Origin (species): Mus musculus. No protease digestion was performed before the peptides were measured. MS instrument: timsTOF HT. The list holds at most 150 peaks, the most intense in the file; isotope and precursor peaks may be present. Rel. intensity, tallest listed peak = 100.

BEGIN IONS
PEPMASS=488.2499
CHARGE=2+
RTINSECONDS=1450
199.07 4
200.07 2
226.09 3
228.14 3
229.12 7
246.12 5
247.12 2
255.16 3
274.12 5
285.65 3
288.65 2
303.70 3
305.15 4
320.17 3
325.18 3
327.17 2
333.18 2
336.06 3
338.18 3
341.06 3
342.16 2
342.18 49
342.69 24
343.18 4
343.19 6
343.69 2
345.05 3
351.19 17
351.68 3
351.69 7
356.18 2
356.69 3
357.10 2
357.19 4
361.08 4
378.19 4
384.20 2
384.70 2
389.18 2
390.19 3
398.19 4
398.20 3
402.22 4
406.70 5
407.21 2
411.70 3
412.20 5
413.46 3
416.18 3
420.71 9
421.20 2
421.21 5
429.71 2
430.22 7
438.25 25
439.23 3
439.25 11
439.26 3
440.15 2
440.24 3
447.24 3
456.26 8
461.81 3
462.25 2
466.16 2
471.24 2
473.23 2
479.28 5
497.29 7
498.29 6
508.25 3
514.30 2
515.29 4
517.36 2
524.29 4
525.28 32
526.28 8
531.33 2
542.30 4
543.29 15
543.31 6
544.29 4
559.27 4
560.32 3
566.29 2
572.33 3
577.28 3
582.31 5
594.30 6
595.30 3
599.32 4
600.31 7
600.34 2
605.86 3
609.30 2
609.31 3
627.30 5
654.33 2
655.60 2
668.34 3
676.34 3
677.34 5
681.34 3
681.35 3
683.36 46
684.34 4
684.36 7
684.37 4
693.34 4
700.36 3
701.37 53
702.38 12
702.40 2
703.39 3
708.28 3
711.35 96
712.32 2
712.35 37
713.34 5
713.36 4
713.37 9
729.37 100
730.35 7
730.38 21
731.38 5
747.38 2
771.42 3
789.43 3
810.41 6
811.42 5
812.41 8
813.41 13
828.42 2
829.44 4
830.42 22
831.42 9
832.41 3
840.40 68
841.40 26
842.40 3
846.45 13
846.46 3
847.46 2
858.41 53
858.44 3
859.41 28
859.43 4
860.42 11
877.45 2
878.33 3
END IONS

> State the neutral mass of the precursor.
From (m/z − 1.00728) × 2 we get 974.485 Da.

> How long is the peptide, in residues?
Number of residues: 8.

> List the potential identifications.
1) EGLRSWEV | 0.99

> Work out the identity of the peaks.
729.37 b6, 711.35 b6-H2O, 840.40 b7-H2O, 858.41 b7, 701.37 a6, 712.35 b6-H2O 13C, 525.28 b5-H2O, 859.41 b7 13C, 841.40 b7-H2O 13C, 438.25 b4-H2O, 830.42 a7, 730.38 b6 13C, 543.29 b5, 846.45 y7, 702.38 a6 13C, 860.42 b7 13C2, 831.42 a7 13C, 420.71 b7-H2O++, 456.26 b4, 526.28 b5-H2O 13C, 229.12 y2-H2O, 430.22 internal RSW, 543.31 internal LRSW, 731.38 b6 13C2, 274.12 internal SW, 421.21 b7-H2O++ 13C, 713.36 b6-H2O 13C2, 515.29 a5, 439.23 b4-NH3, 439.26 b4-H2O 13C, 676.34 y5, 789.43 y6, 771.42 y6-H2O, 842.40 b7-H2O 13C2, 847.46 y7 13C, 356.18 b6-H2O++, 429.71 b7++, 421.20 b7-H2O++ 13C